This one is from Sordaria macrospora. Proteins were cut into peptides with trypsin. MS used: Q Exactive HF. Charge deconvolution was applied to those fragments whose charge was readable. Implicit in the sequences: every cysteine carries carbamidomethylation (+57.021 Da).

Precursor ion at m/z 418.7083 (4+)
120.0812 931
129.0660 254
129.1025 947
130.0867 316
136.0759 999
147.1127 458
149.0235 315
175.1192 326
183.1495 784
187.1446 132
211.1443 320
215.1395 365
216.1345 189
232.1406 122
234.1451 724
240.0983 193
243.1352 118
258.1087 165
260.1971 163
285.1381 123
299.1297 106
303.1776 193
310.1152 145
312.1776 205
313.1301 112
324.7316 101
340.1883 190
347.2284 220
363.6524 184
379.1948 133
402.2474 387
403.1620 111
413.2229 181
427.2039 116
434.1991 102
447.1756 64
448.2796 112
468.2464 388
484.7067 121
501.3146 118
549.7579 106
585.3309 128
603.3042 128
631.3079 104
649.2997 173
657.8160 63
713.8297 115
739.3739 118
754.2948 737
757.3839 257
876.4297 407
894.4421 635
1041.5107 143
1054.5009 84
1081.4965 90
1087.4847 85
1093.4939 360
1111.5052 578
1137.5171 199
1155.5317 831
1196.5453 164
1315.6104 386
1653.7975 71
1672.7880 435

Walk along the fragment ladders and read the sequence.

In neutral form, the 4+ precursor at m/z 418.7083 has a mass of 1670.804 Da.

y ladder, read from the C-terminal end, beginning with water plus a proton (19.018):
y1 147.1127: +128.0949 = K
y2 234.1451: +87.0324 = S
y3 347.2284: +113.0833 = L/I
y4 448.2796: +101.0512 = T
y5 585.3309: +137.0513 = H
y7 757.3839: +172.0530 = a gap consistent with D + G
y8 894.4421: +137.0582 = H
y9 1041.5107: +147.0686 = F
From the final y ion to the whole peptide (MH+): 630.30 = an unresolved gap

b series, read from the N-terminus, starting from a proton (1.007):
b2 211.1443: +210.1370 = a gap consistent with L/I + P
b3 340.1883: +129.0440 = E
b4 468.2464: +128.0581 = Q
b5 631.3079: +163.0615 = Y
b? 1087.4847: +456.1768 = an unresolved gap

Reading, N- to C-terminus: {210.1370}EQYFH{172.0530}HTLSK (unresolved stretches are given as masses). Mass does not tell L from I, so L stands for either.

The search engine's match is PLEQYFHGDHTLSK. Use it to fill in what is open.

- PL: calculated 210.137, observed 210.1370
- GD: calculated 172.048, observed 172.0530
Total: 1670.805 Da calculated, 1670.804 Da from the precursor.

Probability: 99%
Fragment assignments:
147.1127 → y(1)+
234.1451 → y(2)+
347.2284 → y(3)+
448.2796 → y(4)+
585.3309 → y(5)+
757.3839 → y(7)+
379.1948 → y(7)++
894.4421 → y(8)+
1041.5107 → y(9)+
211.1443 → b(2)+
340.1883 → b(3)+
468.2464 → b(4)+
631.3079 → b(5)+
1087.4847 → b(9)+
129.1025 → y(1)-H2O+
130.0867 → y(1)-NH3+
216.1345 → y(2)-H2O+
739.3739 → y(7)-H2O+
876.4297 → y(8)-H2O+
1315.6104 → y(11)-NH3+
657.8160 → y(11)-H2O++
183.1495 → a(2)+
187.1446 → int(TL-CO)
215.1395 → int(TL)
240.0983 → int(EQ-H2O)
243.1352 → int(LE)
258.1087 → int(EQ)
310.1152 → int(HGD)
447.1756 → int(HGDH)
120.0812 → imm(F)
136.0759 → imm(Y)